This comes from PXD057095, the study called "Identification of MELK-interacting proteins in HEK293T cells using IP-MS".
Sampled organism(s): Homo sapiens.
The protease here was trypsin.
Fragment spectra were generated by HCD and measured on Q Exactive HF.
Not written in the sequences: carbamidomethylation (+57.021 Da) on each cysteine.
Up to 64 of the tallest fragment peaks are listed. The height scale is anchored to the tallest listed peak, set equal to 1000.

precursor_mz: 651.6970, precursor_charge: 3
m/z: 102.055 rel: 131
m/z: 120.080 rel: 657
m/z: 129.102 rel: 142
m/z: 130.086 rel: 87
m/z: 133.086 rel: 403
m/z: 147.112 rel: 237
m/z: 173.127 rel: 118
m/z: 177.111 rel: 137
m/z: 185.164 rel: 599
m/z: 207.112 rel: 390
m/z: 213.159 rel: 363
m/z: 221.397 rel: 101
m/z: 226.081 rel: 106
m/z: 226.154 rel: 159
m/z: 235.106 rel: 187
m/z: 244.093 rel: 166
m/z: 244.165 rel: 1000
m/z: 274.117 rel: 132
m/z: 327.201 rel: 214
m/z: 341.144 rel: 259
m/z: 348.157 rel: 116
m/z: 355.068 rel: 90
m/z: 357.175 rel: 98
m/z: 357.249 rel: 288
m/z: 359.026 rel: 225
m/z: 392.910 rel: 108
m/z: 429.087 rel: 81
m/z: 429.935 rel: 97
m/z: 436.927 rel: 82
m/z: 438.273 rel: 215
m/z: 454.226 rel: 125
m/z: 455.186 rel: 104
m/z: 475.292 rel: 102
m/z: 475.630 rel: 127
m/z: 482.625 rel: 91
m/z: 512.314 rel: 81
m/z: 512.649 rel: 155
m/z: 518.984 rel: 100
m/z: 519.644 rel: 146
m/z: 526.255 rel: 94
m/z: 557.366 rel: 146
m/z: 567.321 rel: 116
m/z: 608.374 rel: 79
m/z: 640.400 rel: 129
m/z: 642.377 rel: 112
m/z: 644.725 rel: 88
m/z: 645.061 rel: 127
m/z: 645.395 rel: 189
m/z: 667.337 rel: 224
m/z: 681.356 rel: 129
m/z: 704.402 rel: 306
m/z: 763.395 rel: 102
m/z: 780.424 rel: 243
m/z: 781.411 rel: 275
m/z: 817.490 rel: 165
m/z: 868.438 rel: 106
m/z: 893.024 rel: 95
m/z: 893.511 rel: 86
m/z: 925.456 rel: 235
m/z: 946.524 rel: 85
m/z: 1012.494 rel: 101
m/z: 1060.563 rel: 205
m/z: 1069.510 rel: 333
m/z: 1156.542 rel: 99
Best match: LVNPDQLLNEIM[Oxidation]SILPK - confident
PTMs: oxidation on M12; Calculated mass: 1952.0652 Da; Backbone bonds with an ion: 12 of 16; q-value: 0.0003; Neutral mass: 1952.069 Da; Order not fixed by the main ion series: L1-V2, P4-Q6, S13-I14
Identified fragments: 102.055 imm. E, 129.102 y1-H2O, 130.086 y1-NH3, 147.112 y1, 185.164 a2, 213.159 b2, 226.154 y2-H2O, 244.165 y2, 327.201 b3, 341.144 PDQ internal, 348.157 IM[Oxidation]S internal, 357.175 DQL internal, 357.249 y3, 454.226 PDQL internal, 455.186 NPDQ internal, 557.366 y5, 640.400 y6-CH4SO, 667.337 b6, 681.356 PDQLLN internal, 704.402 y6, 763.395 b7-NH3, 780.424 b7, 817.490 y7, 893.511 b8, 946.524 y8, 1060.563 y9